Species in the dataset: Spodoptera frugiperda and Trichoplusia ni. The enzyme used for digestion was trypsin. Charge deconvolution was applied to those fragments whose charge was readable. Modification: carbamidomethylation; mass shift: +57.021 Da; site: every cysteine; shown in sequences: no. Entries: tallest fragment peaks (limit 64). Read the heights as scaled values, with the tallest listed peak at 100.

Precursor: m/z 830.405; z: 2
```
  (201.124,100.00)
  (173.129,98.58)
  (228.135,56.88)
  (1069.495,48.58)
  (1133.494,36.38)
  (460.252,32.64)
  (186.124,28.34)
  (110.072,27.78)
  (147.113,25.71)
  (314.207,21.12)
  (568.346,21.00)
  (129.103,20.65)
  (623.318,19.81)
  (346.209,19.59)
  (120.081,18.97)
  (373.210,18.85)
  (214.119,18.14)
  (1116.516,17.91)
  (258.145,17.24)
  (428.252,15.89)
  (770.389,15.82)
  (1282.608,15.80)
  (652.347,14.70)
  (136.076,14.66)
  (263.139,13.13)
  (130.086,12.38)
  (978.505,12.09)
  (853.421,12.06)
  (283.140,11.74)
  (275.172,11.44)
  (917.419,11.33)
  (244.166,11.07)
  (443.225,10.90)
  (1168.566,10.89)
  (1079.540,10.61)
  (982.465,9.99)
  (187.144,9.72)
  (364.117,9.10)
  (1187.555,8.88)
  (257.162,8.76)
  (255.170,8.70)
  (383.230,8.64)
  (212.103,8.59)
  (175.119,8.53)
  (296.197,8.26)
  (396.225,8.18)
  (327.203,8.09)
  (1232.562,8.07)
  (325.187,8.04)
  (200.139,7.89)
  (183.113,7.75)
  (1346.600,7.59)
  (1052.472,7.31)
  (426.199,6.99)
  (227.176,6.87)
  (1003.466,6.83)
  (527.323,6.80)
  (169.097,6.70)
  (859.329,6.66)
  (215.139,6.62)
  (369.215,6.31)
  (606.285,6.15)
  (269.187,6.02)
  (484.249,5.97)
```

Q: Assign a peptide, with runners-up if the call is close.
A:
* SLINVSEM[Oxidation]FYNAQK | near certain

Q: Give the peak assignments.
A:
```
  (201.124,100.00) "b2"
  (173.129,98.58) "a2"
  (228.135,56.88) "internal IN"
  (1069.495,48.58) "y9-CH4SO"
  (1133.494,36.38) "y9"
  (460.252,32.64) "y4"
  (186.124,28.34) "internal NV-CO"
  (110.072,27.78) "n/a"
  (147.113,25.71) "y1"
  (314.207,21.12) "b3"
  (568.346,21.00) "n/a"
  (129.103,20.65) "y1-H2O"
  (623.318,19.81) "y5"
  (346.209,19.59) "y3"
  (120.081,18.97) "immonium F"
  (373.210,18.85) "n/a"
  (214.119,18.14) "internal NV"
  (1116.516,17.91) "n/a"
  (258.145,17.24) "y2-NH3"
  (428.252,15.89) "b4"
  (770.389,15.82) "y6"
  (1282.608,15.80) "y11-CH4SO"
  (652.347,14.70) "n/a"
  (136.076,14.66) "immonium Y"
  (263.139,13.13) "n/a"
  (130.086,12.38) "y1-NH3"
  (978.505,12.09) "n/a"
  (853.421,12.06) "y7-CH4SO"
  (283.140,11.74) "n/a"
  (275.172,11.44) "y2"
  (917.419,11.33) "y7"
  (244.166,11.07) "n/a"
  (443.225,10.90) "y4-NH3"
  (1168.566,10.89) "y10-CH4SO"
  (1079.540,10.61) "n/a"
  (982.465,9.99) "y8-CH4SO"
  (187.144,9.72) "n/a"
  (364.117,9.10) "internal SEM[Oxidation]"
  (1187.555,8.88) "n/a"
  (257.162,8.76) "y2-H2O"
  (255.170,8.70) "n/a"
  (383.230,8.64) "n/a"
  (212.103,8.59) "n/a"
  (175.119,8.53) "n/a"
  (296.197,8.26) "b3-H2O"
  (396.225,8.18) "n/a"
  (327.203,8.09) "internal INV"
  (1232.562,8.07) "y10"
  (325.187,8.04) "n/a"
  (200.139,7.89) "internal IN-CO"
  (183.113,7.75) "b2-H2O"
  (1346.600,7.59) "y11"
  (1052.472,7.31) "n/a"
  (426.199,6.99) "n/a"
  (227.176,6.87) "internal LI"
  (1003.466,6.83) "n/a"
  (527.323,6.80) "b5"
  (169.097,6.70) "n/a"
  (859.329,6.66) "n/a"
  (215.139,6.62) "n/a"
  (369.215,6.31) "n/a"
  (606.285,6.15) "y5-NH3"
  (269.187,6.02) "n/a"
  (484.249,5.97) "n/a"
```

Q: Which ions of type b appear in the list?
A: b2, b3, b4 and b5.

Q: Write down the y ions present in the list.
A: y1, y2, y3, y4, y5, y6, y7, y9, y10 and y11.